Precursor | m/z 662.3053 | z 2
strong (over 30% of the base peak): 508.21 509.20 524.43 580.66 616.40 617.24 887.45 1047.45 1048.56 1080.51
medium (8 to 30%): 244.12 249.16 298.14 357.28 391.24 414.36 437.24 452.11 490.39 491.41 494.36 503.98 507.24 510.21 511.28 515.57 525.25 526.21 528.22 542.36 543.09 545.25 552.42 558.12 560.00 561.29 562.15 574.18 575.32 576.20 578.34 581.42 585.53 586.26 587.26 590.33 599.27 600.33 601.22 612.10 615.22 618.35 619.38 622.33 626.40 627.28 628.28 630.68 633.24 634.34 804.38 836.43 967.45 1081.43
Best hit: YLC[Carbamidomethyl]DDYHLPK (99%)
Formula: C60H86N14O18S; Precursor mass error: -0.4 ppm; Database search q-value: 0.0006; Species: Trypanosoma cruzi; Measured neutral mass: 1322.596 Da; Stretches of unproven order: D5-Y6, P9-K10
Ion assignments:
244.12	y2
357.28	y3
494.36	y4
887.45	y7
1047.45	y8
524.43	y8++
580.66	y9++
437.24	b3
552.42	b4
967.45	b7
1080.51	b8
249.16	a2
1048.56	y8 13C
1081.43	b8 13C

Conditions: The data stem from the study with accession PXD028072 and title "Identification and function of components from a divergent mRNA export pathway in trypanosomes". Organism(s): Trypanosoma cruzi Dm28c. Recorded for this sample: strain: Dm28c; genotype: wild type. The protein sample was treated with trypsin for digestion. The peptides were measured on LTQ Orbitrap XL ETD. Low-resolution MS/MS; allow 0.5 m/z on fragment masses.